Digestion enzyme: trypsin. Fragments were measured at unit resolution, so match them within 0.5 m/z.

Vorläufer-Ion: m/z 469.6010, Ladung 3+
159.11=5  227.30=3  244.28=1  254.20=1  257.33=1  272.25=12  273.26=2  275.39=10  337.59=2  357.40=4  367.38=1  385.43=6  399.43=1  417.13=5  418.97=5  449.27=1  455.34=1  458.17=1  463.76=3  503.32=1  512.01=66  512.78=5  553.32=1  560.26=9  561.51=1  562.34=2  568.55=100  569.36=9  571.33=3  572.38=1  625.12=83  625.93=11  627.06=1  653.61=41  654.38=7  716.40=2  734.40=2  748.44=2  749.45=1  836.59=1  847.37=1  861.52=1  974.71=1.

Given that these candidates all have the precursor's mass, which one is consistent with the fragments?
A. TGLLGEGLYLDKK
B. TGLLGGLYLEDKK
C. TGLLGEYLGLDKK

Answer: C

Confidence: 99%
Marked peaks: 275.39 y2 | 560.26 y5 | 418.97 y7²⁺ | 512.01 y9²⁺ | 568.55 y10²⁺ | 625.12 y11²⁺ | 417.13 y11³⁺ | 653.61 y12²⁺ | 159.11 b2 | 272.25 b3 | 385.43 b4 | 571.33 b6 | 734.40 b7 | 463.76 precursor-H2O³⁺